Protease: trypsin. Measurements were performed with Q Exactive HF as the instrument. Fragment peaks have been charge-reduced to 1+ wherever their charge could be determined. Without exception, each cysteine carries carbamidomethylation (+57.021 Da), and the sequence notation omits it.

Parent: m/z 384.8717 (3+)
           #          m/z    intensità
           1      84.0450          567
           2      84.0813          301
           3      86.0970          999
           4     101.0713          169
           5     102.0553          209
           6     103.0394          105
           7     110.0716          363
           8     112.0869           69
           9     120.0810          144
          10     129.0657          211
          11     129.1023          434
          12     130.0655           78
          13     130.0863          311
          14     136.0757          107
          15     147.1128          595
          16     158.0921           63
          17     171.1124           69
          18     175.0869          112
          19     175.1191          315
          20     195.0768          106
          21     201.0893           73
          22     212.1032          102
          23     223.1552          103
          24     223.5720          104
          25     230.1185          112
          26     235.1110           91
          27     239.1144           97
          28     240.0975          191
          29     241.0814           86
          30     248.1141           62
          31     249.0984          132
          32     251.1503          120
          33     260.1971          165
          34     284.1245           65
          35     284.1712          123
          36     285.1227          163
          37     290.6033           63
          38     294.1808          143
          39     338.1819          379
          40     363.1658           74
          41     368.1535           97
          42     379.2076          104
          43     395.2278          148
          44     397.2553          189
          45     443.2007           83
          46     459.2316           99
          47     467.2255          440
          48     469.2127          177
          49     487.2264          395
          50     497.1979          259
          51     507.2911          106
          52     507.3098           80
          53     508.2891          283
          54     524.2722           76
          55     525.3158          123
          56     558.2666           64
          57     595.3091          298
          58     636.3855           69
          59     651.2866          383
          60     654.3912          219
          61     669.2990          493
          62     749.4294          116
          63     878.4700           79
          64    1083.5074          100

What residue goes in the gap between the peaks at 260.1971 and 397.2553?
Gap of 137.0582 observed, consistent with residue mass 137.0589 for histidine (H).

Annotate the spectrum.
84.0450 Imm-E-H2O
84.0813 Imm-K-NH3
86.0970 Imm-L/I
101.0713 a1
102.0553 Imm-E
110.0716 Imm-H
129.1023 y1-H2O
130.0863 y1-NH3
147.1128 y1
239.1144 b2-H2O
240.0975 b2-NH3
260.1971 y2
368.1535 b3-H2O
379.2076 internal-IQH
397.2553 y3
497.1979 b4-H2O
508.2891 y4-NH3
525.3158 y4
749.4294 y6-H2O
878.4700 y7-H2O

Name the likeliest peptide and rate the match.
QQEEIQHIK [0.99]

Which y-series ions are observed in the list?
y1, y2, y3 and y4.

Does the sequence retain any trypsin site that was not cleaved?
None present.

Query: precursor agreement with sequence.
The error is -0.2 ppm relative to the theoretical m/z of 384.8718.